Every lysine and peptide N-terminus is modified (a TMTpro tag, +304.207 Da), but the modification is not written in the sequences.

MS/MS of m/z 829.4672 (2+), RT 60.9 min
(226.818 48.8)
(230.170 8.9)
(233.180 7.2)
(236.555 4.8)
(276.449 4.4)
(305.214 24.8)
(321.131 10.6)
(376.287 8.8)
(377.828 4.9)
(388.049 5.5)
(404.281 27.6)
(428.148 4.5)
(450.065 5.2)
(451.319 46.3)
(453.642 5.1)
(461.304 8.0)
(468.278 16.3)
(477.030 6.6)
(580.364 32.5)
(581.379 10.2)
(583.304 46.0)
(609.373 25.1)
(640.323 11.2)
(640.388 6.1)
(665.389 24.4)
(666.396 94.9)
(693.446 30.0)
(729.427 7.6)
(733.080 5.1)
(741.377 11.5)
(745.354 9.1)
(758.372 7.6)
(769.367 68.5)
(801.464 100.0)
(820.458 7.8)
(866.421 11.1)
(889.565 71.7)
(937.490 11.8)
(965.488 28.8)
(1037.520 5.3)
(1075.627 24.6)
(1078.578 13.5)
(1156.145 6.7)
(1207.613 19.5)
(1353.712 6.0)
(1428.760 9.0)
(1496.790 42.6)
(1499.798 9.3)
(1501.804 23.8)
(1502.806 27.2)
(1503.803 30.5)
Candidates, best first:
  YDGEPVLEK (confidence 99%)
Elemental formula: C63[13C]14H122N12[15N]4O23
Calculated monoisotopic mass: 1656.9220 Da
Error: -1.3 ppm
Bonds covered: 8 of 8
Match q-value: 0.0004
From protein: Hydrolase, alpha/beta fold family (pcbD, Q6MRP5)
Taxon: Bdellovibrio bacteriovorus
Observed mass: 1656.920 Da
Marked peaks: 305.214 [tag ion], 451.319 [y1], 468.278 [b1], 580.364 [y2], 583.304 [b2], 640.323 [b3], 693.446 [y3], 741.377 [a4], 769.367 [b4], 820.458 [parent-H2O++], 866.421 [b5], 889.565 [y5], 937.490 [a6], 965.488 [b6], 1075.627 [y7], 1078.578 [b7], 1207.613 [b8]

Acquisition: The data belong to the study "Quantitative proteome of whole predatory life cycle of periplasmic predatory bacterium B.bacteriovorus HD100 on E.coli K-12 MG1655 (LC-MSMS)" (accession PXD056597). The sample originates from Bdellovibrio bacteriovorus HD100. Sample conditions: strain: HD100 and K-12 MG1655; material: cell pellet; genotype: wild type; medium: Ca/HEPES buffer. Digest: trypsin. Instrument = Orbitrap Fusion Lumos.